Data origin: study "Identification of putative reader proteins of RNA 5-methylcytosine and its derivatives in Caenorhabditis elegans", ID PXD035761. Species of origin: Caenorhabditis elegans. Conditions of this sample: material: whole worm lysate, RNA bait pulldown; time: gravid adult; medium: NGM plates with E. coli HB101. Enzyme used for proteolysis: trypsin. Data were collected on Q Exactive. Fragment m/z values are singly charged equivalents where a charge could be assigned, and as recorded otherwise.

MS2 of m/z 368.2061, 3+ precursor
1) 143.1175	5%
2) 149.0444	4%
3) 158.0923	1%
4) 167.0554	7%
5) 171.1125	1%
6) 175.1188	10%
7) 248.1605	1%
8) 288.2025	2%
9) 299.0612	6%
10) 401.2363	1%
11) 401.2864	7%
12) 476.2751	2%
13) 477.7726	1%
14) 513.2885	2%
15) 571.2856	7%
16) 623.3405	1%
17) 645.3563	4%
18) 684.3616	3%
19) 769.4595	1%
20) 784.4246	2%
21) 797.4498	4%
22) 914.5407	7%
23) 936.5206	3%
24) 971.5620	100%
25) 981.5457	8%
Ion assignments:
- 175.1188: y1
- 288.2025: y2
- 401.2864: y3
- 645.3563: y5
- 401.2363: y6^2
- 914.5407: y7
- 971.5620: y8
- 158.0923: y1-17
- 784.4246: y6-17
- 477.7726: y8-17^2
- 143.1175: GL-28 internal
- 171.1125: GL internal
Best candidate: MGLREDLLR
Estimated probability: 0.99
Mods: none; Molecular formula: C46H83N15O14S; Calculated monoisotopic mass: 1101.5965 Da; Precursor error: +0.0 ppm; Residues the ladder does not order: E5-D6